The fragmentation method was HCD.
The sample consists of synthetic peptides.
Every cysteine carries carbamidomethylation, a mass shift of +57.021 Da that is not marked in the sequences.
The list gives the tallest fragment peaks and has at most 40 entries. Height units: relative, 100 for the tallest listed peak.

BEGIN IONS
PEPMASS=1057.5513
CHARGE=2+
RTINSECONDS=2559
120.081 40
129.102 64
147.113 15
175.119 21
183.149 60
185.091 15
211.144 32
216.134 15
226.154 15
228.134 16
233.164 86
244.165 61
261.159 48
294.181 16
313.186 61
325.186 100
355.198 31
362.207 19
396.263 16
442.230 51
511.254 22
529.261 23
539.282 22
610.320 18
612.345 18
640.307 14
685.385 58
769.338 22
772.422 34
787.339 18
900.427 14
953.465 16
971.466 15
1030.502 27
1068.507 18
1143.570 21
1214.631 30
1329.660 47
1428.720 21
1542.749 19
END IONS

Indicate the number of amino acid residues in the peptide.
19 residues long.

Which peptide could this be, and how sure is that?
LFTPLNVDAIEESPSKEPK
Match confidence: 0.99

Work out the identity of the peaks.
120.081 is imm(F), 129.102 is y1-H2O, 147.113 is y1, 183.149 is int PL-CO, 185.091 is int SP, 211.144 is int PL, 216.134 is int SK, 226.154 is y2-H2O, 228.134 is int LN, 233.164 is a2, 244.165 is y2, 261.159 is b2, 313.186 is int PSK, 325.186 is int PLN, 355.198 is y3-H2O, 362.207 is b3, 442.230 is int LNVD, 539.282 is int PLNVD, 610.320 is int PLNVDA, 685.385 is y6, 772.422 is y7, 1030.502 is y9, 1143.570 is y10, 1214.631 is y11, 1329.660 is y12, 1428.720 is y13, 1542.749 is y14

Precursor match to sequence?
The calculated m/z is 1057.5544, so the error is -3.0 ppm.